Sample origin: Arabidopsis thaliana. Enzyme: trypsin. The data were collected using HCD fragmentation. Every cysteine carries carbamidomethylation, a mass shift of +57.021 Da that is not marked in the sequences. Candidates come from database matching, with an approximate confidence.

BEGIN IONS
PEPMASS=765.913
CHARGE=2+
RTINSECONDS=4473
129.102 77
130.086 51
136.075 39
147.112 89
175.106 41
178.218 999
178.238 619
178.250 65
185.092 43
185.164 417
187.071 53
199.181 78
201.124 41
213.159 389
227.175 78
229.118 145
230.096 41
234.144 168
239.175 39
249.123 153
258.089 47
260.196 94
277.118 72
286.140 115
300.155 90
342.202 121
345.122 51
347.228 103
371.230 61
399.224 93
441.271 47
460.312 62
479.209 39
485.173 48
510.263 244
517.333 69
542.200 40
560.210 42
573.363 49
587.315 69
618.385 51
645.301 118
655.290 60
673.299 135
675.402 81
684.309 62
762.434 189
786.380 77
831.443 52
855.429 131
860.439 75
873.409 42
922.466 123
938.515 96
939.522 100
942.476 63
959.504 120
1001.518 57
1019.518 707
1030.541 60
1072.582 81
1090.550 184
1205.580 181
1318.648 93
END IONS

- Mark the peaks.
  y1 147.112, y2 234.144, y3 347.228, y4 460.312, y5 517.333, y6 618.385, y7 675.402, y8 762.434, y9 922.466, y10 1019.518, y10^2 510.263, y11 1090.550, y12 1205.580, b2 213.159, b4 441.271, y1-H2O 129.102, y1-NH3 130.086, a2 185.164, internal-DA 187.071, internal-LL-CO 199.181, internal-IS 201.124, internal-LL 227.175, internal-LD 229.118, internal-PC-CO 230.096, internal-PC 258.089, internal-LDA 300.155, internal-LLD 342.202, internal-PCS 345.122, internal-GIIS 371.230, internal-PCSGTG 560.210

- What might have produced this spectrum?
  {"VLLDAPCSGTGIISK": 0.99}
Probable co-eluting peptide: TTEQLQEEVVDLK/2 at m/z 766.40, with y2 260.196, y5 573.363, y7 831.443, y8 959.504, y9 1072.582